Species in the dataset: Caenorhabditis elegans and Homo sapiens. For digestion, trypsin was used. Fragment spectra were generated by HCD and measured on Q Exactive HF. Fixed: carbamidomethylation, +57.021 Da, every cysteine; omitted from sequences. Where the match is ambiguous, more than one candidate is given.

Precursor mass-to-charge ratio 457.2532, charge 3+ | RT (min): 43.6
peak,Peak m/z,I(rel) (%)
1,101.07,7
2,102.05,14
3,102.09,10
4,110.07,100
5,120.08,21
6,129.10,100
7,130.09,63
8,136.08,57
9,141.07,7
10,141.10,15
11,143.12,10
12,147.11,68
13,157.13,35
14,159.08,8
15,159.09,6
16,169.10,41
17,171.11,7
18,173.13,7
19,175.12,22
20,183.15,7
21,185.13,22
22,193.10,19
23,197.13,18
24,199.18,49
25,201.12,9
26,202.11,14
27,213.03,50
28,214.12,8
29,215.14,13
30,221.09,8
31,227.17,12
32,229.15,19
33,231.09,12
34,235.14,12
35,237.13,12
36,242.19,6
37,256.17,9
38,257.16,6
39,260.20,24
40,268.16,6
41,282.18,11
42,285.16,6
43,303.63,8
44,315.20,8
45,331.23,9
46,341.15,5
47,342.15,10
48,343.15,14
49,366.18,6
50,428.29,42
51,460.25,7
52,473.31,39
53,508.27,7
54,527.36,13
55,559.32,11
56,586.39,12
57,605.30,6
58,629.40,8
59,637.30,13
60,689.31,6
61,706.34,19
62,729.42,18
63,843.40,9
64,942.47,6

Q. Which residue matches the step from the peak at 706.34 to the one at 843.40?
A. The gap amounts to 137.06; the matching residue is histidine (H) at residue mass 137.06.

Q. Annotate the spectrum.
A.
102.05  Imm-E
110.07  Imm-H
129.10  y1-H2O
130.09  y1-NH3
136.08  Imm-Y
147.11  y1
169.10  b2-NH3
242.19  y2-H2O
260.20  y2
268.16  internal-VPA
282.18  internal-PAL
331.23  y3
366.18  internal-EVH
428.29  y4
527.36  y5
689.31  b6-NH3
706.34  b6
843.40  b7
942.47  b8

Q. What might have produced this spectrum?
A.
1. KGYEEVHVPALK, 0.99

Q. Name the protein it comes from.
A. U5 small nuclear ribonucleoprotein 200 kDa helicase (SNRNP200, O75643, Homo sapiens), residues 440 to 451.

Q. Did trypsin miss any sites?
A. Missed cleavages: 1; C-terminal to K1.

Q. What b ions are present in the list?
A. b6, b7 and b8.